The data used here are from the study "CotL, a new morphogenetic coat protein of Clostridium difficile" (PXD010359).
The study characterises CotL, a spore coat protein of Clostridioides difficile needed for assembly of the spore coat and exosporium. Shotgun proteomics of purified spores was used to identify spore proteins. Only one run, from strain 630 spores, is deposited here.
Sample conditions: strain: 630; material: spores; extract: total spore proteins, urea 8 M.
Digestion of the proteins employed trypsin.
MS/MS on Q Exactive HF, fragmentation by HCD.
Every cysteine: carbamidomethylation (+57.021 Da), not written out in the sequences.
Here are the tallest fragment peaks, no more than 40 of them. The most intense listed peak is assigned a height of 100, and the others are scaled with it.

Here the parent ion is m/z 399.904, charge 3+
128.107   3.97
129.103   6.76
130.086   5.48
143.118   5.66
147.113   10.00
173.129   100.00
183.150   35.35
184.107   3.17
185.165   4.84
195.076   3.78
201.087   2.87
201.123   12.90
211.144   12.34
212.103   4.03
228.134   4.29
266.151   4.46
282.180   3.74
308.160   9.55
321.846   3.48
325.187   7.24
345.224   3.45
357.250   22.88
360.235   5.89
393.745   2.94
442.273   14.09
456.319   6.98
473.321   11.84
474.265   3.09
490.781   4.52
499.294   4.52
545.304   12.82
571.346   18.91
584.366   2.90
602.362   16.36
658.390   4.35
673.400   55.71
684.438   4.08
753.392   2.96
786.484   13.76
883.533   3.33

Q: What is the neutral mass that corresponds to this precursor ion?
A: The calculation (m/z − 1.00728) × 3 returns 1196.690 Da.

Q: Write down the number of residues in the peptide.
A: Residues: 11.

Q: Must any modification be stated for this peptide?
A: The answer is no.

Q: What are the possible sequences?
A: SLNPIAEIGRK (confident)

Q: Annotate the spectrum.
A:
  129.103 y1-H2O
  130.086 y1-NH3
  147.113 y1
  173.129 a2
  183.150 int PI-CO
  184.107 int NP-CO
  201.087 int AE
  201.123 b2
  211.144 int PI
  212.103 int NP
  228.134 int LN
  282.180 int PIA
  325.187 int LNP
  360.235 y3
  393.745 y7²⁺
  442.273 y8²⁺
  473.321 y4
  490.781 y9-NH3²⁺
  499.294 y9²⁺
  602.362 y5
  673.400 y6
  786.484 y7
  883.533 y8

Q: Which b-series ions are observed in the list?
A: b2.